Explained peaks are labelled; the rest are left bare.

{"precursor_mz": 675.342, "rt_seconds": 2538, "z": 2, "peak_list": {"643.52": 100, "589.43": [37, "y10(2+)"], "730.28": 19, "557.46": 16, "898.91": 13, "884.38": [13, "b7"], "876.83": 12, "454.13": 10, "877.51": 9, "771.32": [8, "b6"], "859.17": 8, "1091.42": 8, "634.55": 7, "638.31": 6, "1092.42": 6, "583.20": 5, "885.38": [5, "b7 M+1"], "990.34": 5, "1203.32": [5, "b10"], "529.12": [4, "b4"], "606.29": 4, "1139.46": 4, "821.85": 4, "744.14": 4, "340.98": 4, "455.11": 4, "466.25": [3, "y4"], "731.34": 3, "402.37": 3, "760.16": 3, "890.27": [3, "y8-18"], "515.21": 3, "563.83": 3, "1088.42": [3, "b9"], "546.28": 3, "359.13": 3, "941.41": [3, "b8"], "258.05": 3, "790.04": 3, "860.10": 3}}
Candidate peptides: {"[+57.0215]-DRISELLGM[+15.9949]DK": "likely, 70%", "D[+57.0215]RISELLGM[+15.9949]DK": "unlikely, 10%"}
The fragments leave the site open.
Measured neutral mass: 1348.669 Da

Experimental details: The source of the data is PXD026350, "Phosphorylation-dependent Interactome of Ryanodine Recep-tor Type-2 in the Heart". The biological source of the sample is Mus musculus. Sample conditions: material: heart ventricle lysate. The proteins had been digested by trypsin. These are CID spectra acquired on LTQ Orbitrap Discovery. Fragment m/z values are accurate only to about 0.5.